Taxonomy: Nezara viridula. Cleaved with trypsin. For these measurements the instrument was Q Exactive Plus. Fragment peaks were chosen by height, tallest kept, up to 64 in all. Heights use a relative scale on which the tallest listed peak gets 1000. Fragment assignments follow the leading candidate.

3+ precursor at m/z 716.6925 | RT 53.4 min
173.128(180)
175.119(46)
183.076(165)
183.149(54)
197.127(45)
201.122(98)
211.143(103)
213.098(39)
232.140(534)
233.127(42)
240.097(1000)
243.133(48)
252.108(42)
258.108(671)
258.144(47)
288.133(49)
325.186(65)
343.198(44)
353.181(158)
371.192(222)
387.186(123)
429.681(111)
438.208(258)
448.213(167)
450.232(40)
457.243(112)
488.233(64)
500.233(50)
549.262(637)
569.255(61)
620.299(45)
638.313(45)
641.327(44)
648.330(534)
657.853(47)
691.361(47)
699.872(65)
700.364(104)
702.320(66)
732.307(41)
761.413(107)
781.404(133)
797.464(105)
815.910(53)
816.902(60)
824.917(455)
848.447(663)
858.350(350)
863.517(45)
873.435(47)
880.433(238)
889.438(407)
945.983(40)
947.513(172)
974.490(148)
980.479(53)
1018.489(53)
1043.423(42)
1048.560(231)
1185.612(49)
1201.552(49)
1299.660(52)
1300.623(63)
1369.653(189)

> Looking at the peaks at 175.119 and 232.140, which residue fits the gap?
Taking the difference yields 57.021, in agreement with glycine (G), residue mass 57.021.

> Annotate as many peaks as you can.
240.097 (b_3-H2O), 258.108 (b_3), 848.447 (y_8), 549.262 (y_5), 232.140 (y_2), 648.330 (y_6), 824.917 (y_15^2+), 889.438 (y_16^2+), 880.433 (y_16-H2O^2+), 1048.560 (y_10), 371.192 (b_4), 173.128 (TV-CO internal), 947.513 (y_9), 448.213 (y_4), 183.076 (b_2-H2O), 353.181 (b_4-H2O), 974.490 (y_18^2+), 781.404 (y_14^2+), 387.186 (SGLE internal), 761.413 (y_7), 201.122 (TV internal), 699.872 (y_13^2+), 1300.623 (b_12), 569.255 (b_6-H2O), 815.910 (y_15-H2O^2+), 1299.660 (y_12), 500.233 (b_5), 1185.612 (y_11), 1201.552 (b_11), 243.133 (LE internal), 258.144 (SGL internal), 691.361 (y_13-NH3^2+), 175.119 (y_1), 343.198 (a_4), 641.327 (y_12-H2O^2+), 252.108 (NH internal), 945.983 (y_17^2+)

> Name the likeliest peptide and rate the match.
(ac)-ASGLESYVNHTVSIVTTDGR
Confidence: near certain, 99%

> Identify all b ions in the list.
b3, b4, b5, b11 and b12.

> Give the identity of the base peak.
The m/z 240.097 peak is b_3-H2O, meaning the first 3 residues (ASG), charge 1+ after loss of water.

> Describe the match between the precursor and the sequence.
The calculated value is m/z 716.6904, and the resulting error is +2.9 ppm.